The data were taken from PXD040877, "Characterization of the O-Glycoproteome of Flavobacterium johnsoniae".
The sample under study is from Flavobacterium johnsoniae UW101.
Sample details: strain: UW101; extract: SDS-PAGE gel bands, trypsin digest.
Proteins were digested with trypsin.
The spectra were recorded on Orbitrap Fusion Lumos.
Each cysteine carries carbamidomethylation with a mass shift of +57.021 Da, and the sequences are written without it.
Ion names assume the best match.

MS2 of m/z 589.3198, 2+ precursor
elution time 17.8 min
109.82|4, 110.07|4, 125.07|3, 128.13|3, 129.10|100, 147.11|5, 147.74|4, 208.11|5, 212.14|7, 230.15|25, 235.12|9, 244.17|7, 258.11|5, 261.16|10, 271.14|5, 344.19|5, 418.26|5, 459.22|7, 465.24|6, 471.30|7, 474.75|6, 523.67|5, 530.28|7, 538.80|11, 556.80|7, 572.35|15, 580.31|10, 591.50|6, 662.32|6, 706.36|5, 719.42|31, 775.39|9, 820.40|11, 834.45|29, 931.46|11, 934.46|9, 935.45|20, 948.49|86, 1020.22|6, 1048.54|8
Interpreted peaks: y(1) = 147.11 | y(2) = 244.17 | y(4) = 471.30 | y(5) = 572.35 | y(6) = 719.42 | y(7) = 834.45 | y(8) = 948.49 | y(8)++ = 474.75 | y(9)++ = 538.80 | b(2) = 230.15 | b(3) = 344.19 | b(4) = 459.22 | y(1)-H2O = 129.10 | y(8)-NH3 = 931.46 | y(9)-NH3++ = 530.28 | b(2)-H2O = 212.14 | precursor-H2O++ = 580.31
Proposed sequence: TKNDFTARPK
Estimated confidence: 99%
Other possibilities: n/a
Modifications: none; Molecular formula: C51H84N16O16; Precursor mass error: -0.1 ppm; Explained intensity: 70%; Bond coverage: 8 of 9; Protein match: Leucine-rich repeat-containing protein, typical subtype (Fjoh_3247, A5FEV4); Position in protein: 254-263; Protein's organism: Flavobacterium johnsoniae; Precursor neutral mass: 1176.625 Da; Residues the ladder does not order: A7-R8